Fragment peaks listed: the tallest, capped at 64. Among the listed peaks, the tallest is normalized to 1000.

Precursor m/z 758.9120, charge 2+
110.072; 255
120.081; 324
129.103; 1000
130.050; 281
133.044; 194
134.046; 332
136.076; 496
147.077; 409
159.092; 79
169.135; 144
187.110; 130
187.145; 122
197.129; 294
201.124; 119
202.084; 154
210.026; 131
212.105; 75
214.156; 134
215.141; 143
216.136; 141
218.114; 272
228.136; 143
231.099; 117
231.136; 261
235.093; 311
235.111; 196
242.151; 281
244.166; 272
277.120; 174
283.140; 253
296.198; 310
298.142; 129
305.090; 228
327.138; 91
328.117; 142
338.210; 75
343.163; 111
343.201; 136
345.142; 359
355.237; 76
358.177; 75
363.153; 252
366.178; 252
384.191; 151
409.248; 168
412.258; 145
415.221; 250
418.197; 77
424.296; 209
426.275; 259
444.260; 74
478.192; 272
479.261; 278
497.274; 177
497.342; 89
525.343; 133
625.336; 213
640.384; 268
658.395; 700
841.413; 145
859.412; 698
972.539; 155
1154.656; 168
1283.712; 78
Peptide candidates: {"FSKPVVPGQTIQTD": "70%"}
Measured neutral mass: 1515.809 Da
Marked peaks:
134.046 y1
235.093 y2
363.153 y3
859.412 y8
235.111 b2
658.395 b6
1154.656 b11
345.142 y3-H2O
841.413 y8-H2O
640.384 b6-H2O
283.140 internal-PGQ
296.198 internal-PVV
343.201 internal-QTI
384.191 internal-PGQT
412.258 internal-SKPV
424.296 internal-KPVV
497.274 internal-PGQTI
625.336 internal-PGQTIQ
120.081 immonium F

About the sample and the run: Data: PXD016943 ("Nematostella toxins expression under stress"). Taxonomy: Nematostella vectensis. Digested with trypsin. The instrument was Q Exactive, and the fragmentation method was HCD.